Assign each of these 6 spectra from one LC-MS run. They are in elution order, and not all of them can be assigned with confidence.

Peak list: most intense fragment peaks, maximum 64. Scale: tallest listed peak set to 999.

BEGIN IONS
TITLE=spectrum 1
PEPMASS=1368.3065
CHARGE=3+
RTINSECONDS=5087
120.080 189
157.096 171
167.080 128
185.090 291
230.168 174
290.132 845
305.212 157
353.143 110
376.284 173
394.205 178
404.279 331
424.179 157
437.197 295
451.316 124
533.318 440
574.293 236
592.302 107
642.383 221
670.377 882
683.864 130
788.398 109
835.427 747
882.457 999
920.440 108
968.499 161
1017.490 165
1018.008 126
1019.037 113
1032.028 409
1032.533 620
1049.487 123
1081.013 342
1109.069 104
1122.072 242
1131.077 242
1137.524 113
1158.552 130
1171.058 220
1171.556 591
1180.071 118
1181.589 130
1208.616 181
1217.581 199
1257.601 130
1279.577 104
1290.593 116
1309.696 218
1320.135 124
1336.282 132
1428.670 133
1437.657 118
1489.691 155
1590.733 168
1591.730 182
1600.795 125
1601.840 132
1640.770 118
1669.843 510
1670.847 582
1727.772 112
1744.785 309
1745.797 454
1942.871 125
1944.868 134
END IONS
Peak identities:
* 290.132 = y3 +PSS
* 437.197 = y4 +F
* 1744.785 = y17
* 1942.871 = y19 +PT
* 404.279 = b1 +[TMTpro]-V
* 533.318 = b2 +E
* 670.377 = b3 +H
* 882.457 = b5 +PN[Deamidated]
* 1081.013 = b18^2
* 1180.071 = b20^2 +PT
* 1727.772 = y17-NH3
* 1428.670 = b11-H2O
* 1669.843 = b14-H3PO4
* 835.427 = b14-H3PO4^2
* 1032.028 = b18-H3PO4^2
* 1131.077 = b20-H3PO4^2
* 1171.058 = b20-H2O^2
* 1171.556 = b20-NH3^2
* 1745.797 = b31-H2O^2
* 376.284 = a1
* 642.383 = a3
* 157.096 = internal-GV
* 167.080 = internal-SP-H2O
* 185.090 = internal-SP
* 394.205 = internal-PPAQ
* 424.179 = internal-PPDN
* 592.302 = internal-PPAQPT
* 120.080 = F immonium
* 305.212 = whole tag
* 1032.533 = b18-H3PO4^2+i
* 1670.847 = b14-H3PO4+i
ID: [TMTpro]-VEHPN[Deamidated]GT[Phospho]GVLGPHSPPAQPTPGPPDNTLQETGTFPSS (0.90)
Bonds covered: 8 of 36

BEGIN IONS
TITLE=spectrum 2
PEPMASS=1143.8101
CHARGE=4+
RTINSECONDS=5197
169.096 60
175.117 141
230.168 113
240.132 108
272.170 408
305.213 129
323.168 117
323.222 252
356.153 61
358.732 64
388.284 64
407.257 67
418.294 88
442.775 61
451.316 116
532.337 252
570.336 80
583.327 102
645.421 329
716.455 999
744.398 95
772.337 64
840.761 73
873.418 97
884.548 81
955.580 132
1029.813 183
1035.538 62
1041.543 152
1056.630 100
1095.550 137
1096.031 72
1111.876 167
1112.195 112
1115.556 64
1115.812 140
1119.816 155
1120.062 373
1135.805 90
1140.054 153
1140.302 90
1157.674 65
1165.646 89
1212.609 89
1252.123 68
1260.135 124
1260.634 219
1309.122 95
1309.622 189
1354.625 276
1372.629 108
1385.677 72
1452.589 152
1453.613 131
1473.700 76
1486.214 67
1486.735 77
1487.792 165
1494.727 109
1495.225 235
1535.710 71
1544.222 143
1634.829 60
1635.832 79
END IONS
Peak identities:
* 175.117 = y1 +R
* 1535.710 = y24^2
* 532.337 = b2 +[TMTpro]-VQ
* 645.421 = b3 +L
* 716.455 = b4 +A
* 884.548 = b6 +PA
* 955.580 = b7 +A
* 1095.550 = b18-H3PO4^2
* 240.132 = internal-APA
* 305.213 = whole tag
ID: [TMTpro]-VQLAPAAAMDEVTFRS[Phospho]DTVLSDVHLYT[Phospho]PNHRHLM[Oxidation]VR via the M+2 peak (0.10) / [TMTpro]-VQLAPAAAMDEVTFRS[Phospho]DTVLS[Phospho]DVHLYTPNHRHLM[Oxidation]VR via the M+2 peak (0.10) / [TMTpro]-VQLAPAAAMDEVTFRSDTVLS[Phospho]DVHLYT[Phospho]PNHRHLM[Oxidation]VR via the M+2 peak (0.10) / [TMTpro]-VQLAPAAAMDEVTFRSDT[Phospho]VLSDVHLYT[Phospho]PNHRHLM[Oxidation]VR via the M+2 peak (0.05) / anything else (0.65)

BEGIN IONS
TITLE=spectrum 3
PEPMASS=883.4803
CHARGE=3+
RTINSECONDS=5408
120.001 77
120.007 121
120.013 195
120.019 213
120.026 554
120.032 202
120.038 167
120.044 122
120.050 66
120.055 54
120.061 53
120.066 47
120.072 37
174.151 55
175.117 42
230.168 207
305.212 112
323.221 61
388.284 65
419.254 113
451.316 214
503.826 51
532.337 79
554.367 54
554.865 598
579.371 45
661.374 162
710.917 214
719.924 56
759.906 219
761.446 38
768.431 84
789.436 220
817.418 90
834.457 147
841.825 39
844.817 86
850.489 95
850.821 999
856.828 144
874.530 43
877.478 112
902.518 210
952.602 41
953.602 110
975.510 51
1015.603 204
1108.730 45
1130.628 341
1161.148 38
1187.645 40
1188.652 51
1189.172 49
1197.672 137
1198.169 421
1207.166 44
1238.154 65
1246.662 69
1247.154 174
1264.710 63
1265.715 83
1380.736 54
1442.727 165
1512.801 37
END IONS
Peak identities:
* 451.316 = y1 +K[TMTpro]
* 579.371 = y2 +Q
* 1108.730 = y4 +PK[TMTpro]
* 554.865 = y4^2
* 759.906 = y8^2
* 817.418 = y9^2 +N[Deamidated]
* 419.254 = b1 +[TMTpro]-N
* 532.337 = b2 +L
* 661.374 = b3 +E
* 789.436 = b4 +Q
* 902.518 = b5 +I
* 1015.603 = b6 +L
* 1130.628 = b7 +N[Deamidated]
* 1187.645 = b8 +G
* 710.917 = y8-H3PO4^2
* 768.431 = y9-H3PO4^2
* 1442.727 = b11-H3PO4
* 761.446 = a4
* 874.530 = a5
* 850.821 = precursor-H3PO4^3
* 877.478 = precursor-H2O^3
* 305.212 = whole tag
* 1188.652 = b8+i
ID: [TMTpro]-NLEQILN[Deamidated]GGES[Phospho]PK[TMTpro]QK[TMTpro] (0.90)
Bonds covered: 11 of 14

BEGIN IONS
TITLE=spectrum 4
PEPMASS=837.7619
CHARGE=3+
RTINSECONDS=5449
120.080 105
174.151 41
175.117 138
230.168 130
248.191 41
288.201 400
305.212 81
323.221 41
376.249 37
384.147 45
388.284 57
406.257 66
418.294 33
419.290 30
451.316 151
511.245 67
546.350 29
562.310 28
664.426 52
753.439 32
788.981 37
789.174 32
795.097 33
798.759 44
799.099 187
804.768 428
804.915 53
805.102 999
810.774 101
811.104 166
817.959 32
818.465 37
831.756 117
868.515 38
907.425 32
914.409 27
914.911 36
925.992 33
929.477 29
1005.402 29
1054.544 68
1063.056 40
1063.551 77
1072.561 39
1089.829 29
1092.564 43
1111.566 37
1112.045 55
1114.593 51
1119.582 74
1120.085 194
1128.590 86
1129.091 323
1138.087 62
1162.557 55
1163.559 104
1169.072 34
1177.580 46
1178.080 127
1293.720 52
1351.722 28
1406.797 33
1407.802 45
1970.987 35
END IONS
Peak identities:
* 175.117 = y1 +R
* 288.201 = y2 +L
* 1293.720 = y8
* 1406.797 = y9 +L
* 753.439 = y10^2 +V
* 817.959 = y11^2 +E
* 925.992 = y13^2 +TD
* 406.257 = b1 +[TMTpro]-T
* 1005.402 = b6
* 1112.045 = b14^2
* 562.310 = b3-H3PO4
* 907.425 = b6-H3PO4
* 1119.582 = b8-H3PO4
* 1063.056 = b14-H3PO4^2
* 804.768 = precursor-H3PO4^3
* 831.756 = precursor-NH3^3
* 305.212 = whole tag
* 805.102 = precursor-H3PO4^3+i
* 818.465 = y11^2+i
* 1063.551 = b14-H3PO4^2+i
* 1407.802 = y9+i
ID: [TMTpro]-TSS[Phospho]TDEVLSLEEK[TMTpro]DLR via the M+1 peak (0.50) / [TMTpro]-TS[Phospho]STDEVLSLEEK[TMTpro]DLR via the M+1 peak (0.45)

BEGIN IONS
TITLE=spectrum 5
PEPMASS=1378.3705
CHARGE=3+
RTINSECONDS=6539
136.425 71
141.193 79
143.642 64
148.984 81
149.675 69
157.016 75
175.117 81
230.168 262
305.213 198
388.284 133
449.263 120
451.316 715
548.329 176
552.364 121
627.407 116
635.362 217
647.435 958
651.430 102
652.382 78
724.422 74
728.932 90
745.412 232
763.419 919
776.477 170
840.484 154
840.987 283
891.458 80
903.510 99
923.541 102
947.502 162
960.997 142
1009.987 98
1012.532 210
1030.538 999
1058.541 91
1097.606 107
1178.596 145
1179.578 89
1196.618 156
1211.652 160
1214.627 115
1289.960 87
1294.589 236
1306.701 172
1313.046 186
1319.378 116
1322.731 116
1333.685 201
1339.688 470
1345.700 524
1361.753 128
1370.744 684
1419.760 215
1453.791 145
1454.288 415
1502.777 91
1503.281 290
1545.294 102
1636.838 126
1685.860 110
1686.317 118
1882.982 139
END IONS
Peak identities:
* 451.316 = y1 +K[TMTpro]
* 647.435 = y3 +PV
* 776.477 = y4 +E
* 923.541 = y5 +F
* 1097.606 = y7 +SS
* 1211.652 = y8 +N
* 1370.744 = y20^2
* 1502.777 = y22^2 +PS[Phospho]
* 449.263 = b2 +[TMTpro]-GS
* 548.329 = b3 +V
* 635.362 = b4 +S
* 763.419 = b5 +Q
* 947.502 = b7 +PS
* 1009.987 = b13^2
* 1361.753 = y20-H2O^2
* 1453.791 = y22-H3PO4^2
* 745.412 = b5-H2O
* 1030.538 = b8-H3PO4
* 1294.589 = b10-H3PO4
* 960.997 = b13-H3PO4^2
* 627.407 = internal-PPK[TMTpro]
* 891.458 = internal-PS[Phospho]PPK[TMTpro]
* 305.213 = whole tag
* 1454.288 = y22-H3PO4^2+i
* 1503.281 = y22^2+i
ID: [TMTpro]-GSVSQPST[Phospho]PS[Phospho]PPK[TMTpro]PTGIFQTSANSSFEPVK[TMTpro] via the M+1 peak (0.85) / anything else (0.15)
Bonds covered: 14 of 29

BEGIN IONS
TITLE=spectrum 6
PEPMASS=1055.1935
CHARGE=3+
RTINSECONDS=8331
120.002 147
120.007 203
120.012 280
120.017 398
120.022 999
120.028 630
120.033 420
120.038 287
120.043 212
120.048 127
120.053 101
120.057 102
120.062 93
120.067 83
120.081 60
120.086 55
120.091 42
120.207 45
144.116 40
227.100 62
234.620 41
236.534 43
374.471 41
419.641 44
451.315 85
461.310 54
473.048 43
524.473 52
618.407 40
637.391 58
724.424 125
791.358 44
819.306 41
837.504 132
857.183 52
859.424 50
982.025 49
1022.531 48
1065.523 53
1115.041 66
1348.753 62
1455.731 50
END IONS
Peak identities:
* 451.315 = y1 +K[TMTpro]
* 637.391 = y2 +W
* 724.424 = y3 +S
* 837.504 = y4 +L
* 1348.753 = y8
* 461.310 = b1 +[TMTpro]-R
ID: [TMTpro]-RPSTSSASGQWS[Phospho]PTPEWVLSWK[TMTpro] via the M+1 peak (0.45) / [TMTpro]-RPSTSSASGQWSPT[Phospho]PEWVLSWK[TMTpro] via the M+1 peak (0.20) / [TMTpro]-RPSTSSAS[Phospho]GQWSPTPEWVLSWK[TMTpro] via the M+1 peak (0.05) / [TMTpro]-RPSTSS[Phospho]ASGQWSPTPEWVLSWK[TMTpro] via the M+1 peak (0.05) / anything else (0.25)

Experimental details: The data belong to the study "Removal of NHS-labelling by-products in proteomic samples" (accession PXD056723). The study covers Homo sapiens and Bos taurus. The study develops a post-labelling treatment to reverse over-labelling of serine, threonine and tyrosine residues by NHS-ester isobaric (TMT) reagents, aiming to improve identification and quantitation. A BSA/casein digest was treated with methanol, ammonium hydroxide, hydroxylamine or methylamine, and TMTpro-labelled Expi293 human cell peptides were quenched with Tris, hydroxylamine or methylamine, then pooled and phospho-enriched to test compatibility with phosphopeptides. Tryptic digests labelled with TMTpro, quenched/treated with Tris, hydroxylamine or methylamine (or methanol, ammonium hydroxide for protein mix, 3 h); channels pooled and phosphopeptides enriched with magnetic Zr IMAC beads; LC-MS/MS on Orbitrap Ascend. Sample details: strain: Expi293; material: cell line tryptic peptides; treatment: pooled quench conditions; extract: phosphopeptide enriched (Zr IMAC); pooled channels: Tris, hydroxylamine, methylamine quench. Proteolysis was carried out with trypsin. Instrument: Orbitrap Ascend (fragmentation by HCD).